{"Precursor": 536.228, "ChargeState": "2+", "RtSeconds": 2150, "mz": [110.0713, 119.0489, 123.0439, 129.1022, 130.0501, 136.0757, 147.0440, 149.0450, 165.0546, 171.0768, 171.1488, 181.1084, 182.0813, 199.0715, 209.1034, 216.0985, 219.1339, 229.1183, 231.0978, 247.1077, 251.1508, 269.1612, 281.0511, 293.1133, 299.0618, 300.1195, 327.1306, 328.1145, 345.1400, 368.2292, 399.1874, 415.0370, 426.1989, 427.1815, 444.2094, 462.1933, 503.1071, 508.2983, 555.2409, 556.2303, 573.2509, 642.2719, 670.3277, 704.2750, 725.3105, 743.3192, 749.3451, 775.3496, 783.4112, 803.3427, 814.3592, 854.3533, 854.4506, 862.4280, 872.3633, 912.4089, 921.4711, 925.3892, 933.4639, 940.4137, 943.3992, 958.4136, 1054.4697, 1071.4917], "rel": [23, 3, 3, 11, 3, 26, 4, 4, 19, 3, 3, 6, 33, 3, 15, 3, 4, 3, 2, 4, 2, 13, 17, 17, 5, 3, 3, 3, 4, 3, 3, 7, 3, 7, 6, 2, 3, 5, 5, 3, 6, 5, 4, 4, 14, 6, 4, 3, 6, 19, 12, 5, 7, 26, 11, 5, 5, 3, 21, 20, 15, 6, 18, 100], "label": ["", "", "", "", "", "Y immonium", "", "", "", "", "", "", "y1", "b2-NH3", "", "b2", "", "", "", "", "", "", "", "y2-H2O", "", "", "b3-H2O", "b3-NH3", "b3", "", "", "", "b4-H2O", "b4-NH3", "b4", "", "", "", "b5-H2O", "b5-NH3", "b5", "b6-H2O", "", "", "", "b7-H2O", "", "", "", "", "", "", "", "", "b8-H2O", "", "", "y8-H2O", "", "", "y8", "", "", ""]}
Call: QSEVESTEY [high]
Calculated mass: 1070.4404 Da
Intensity explained: 26%
Bonds covered: 6 of 8
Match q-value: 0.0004
Taxon: Homo sapiens
Order taken from the database: S6-E8
Likely also present: KEDSDEVHL, 2+, precursor 536.25. Ions: y2 269.1612, y3 368.2292, b6 704.2750, b7 803.3427, y7 814.3592

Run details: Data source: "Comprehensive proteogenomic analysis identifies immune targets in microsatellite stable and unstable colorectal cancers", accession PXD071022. The analysed material came from Homo sapiens. Recorded for this sample: material: primary tumor tissue (colon); clinical group: colorectal adenocarcinoma; extract: HLA class I peptides (W6/32 immunoprecipitation). There was no protease digestion in this experiment. For these measurements the instrument was Orbitrap Ascend.